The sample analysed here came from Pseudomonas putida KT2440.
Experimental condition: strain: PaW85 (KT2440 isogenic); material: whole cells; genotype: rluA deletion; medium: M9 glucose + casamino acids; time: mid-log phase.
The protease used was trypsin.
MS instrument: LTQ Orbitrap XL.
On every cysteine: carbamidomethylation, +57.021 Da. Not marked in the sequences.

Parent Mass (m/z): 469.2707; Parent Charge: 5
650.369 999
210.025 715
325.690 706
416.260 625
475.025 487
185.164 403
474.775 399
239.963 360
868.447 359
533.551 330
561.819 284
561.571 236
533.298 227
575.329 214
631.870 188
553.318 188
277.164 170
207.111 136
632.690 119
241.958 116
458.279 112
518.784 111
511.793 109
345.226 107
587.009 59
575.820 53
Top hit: VLSFHQGRLPLLISMPHAGLR
Estimated probability: 0.90
Mods: none | Formula: C107H176N32O25S | Calculated monoisotopic mass: 2341.3205 Da | Mass error: -1.4 ppm | Intensity explained: 48% | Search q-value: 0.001 | Precursor neutral mass: 2341.317 Da | Order not shown by the fragments: V1-F4, Q6-I13, S14-M15, G19-R21
Matched peaks:
650.369 999 y(6)
210.025 715 unassigned
325.690 706 y(6)++
416.260 625 y(4)
475.025 487 unassigned
185.164 403 a(2)
474.775 399 unassigned
239.963 360 unassigned
868.447 359 y(8)
533.551 330 unassigned
561.819 284 unassigned
561.571 236 unassigned
533.298 227 unassigned
575.329 214 unassigned
631.870 188 unassigned
553.318 188 y(5)
277.164 170 y(5)++
207.111 136 unassigned
632.690 119 y(17)+++
241.958 116 unassigned
458.279 112 unassigned
518.784 111 unassigned
511.793 109 unassigned
345.226 107 y(3)
587.009 59 y(16)+++
575.820 53 unassigned